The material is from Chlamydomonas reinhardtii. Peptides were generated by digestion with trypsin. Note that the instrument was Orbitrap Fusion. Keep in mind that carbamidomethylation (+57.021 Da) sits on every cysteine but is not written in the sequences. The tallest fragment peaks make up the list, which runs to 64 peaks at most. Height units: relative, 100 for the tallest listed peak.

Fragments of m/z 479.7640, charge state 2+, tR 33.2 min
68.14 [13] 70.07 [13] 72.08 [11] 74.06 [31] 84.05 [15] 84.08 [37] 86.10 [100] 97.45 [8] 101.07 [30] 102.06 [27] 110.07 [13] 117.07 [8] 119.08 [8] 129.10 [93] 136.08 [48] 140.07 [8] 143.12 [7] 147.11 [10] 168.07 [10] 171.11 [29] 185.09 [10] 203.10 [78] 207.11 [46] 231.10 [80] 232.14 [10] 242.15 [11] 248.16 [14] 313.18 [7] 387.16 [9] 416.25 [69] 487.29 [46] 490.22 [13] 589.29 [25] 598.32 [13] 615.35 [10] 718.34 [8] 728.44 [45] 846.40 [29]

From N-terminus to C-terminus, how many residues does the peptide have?
9 residues.

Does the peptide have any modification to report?
No modifications to list.

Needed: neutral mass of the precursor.
957.513 Da, from (m/z − 1.00728) × 2.

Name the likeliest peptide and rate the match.
TELQAPATK [very strong]

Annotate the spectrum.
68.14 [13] [unknown] 70.07 [13] [Imm-P] 72.08 [11] [unknown] 74.06 [31] [a1] 84.05 [15] [Imm-E-H2O] 84.08 [37] [Imm-K-NH3] 86.10 [100] [Imm-L/I] 97.45 [8] [unknown] 101.07 [30] [Imm-Q] 102.06 [27] [Imm-E] 110.07 [13] [unknown] 117.07 [8] [unknown] 119.08 [8] [unknown] 129.10 [93] [y1-H2O] 136.08 [48] [unknown] 140.07 [8] [unknown] 143.12 [7] [unknown] 147.11 [10] [y1] 168.07 [10] [unknown] 171.11 [29] [unknown] 185.09 [10] [unknown] 203.10 [78] [a2] 207.11 [46] [unknown] 231.10 [80] [b2] 232.14 [10] [unknown] 242.15 [11] [int LQ] 248.16 [14] [y2] 313.18 [7] [unknown] 387.16 [9] [unknown] 416.25 [69] [y4] 487.29 [46] [y5] 490.22 [13] [unknown] 589.29 [25] [unknown] 598.32 [13] [y6-NH3] 615.35 [10] [y6] 718.34 [8] [unknown] 728.44 [45] [y7] 846.40 [29] [unknown]

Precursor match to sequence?
Since the calculated m/z is 479.7638, the error works out to +0.4 ppm.